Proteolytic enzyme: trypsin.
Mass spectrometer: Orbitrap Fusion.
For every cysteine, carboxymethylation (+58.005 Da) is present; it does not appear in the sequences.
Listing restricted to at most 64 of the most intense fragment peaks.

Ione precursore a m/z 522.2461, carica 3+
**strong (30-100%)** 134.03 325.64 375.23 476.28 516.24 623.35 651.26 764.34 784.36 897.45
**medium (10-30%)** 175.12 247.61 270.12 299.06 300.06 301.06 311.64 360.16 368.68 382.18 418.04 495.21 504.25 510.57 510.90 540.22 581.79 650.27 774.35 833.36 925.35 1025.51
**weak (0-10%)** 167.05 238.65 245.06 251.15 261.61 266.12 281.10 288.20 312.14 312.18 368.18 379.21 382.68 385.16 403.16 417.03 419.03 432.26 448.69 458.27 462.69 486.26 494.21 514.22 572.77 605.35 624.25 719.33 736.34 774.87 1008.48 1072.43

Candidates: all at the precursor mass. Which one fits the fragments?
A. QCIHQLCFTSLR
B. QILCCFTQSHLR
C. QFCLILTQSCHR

Answer: A (QCIHQLCFTSLR). Matched b and y fragment ions: 13 for A, 3 for B and 2 for C.

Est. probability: 99%
Identified fragments: 175.12 is y1, 238.65 is y4++, 251.15 is internal IH, 261.61 is b4-H2O++, 266.12 is internal HQ, 288.20 is y2, 312.18 is y5++, 325.64 is b5-H2O++, 375.23 is y3, 379.21 is internal IHQ, 382.18 is b6-H2O++, 382.68 is b6-NH3++, 385.16 is b3-H2O, 403.16 is b3, 458.27 is y4-H2O, 462.69 is b7-H2O++, 476.28 is y4, 504.25 is y8-H2O++, 516.24 is precursor-H2O+++, 540.22 is b4, 581.79 is y9++, 623.35 is y5, 650.27 is b5-H2O, 651.26 is b5-NH3, 764.34 is b6-NH3, 784.36 is y6, 897.45 is y7, 925.35 is b7-NH3, 1008.48 is y8-NH3, 1025.51 is y8, 1072.43 is b8-NH3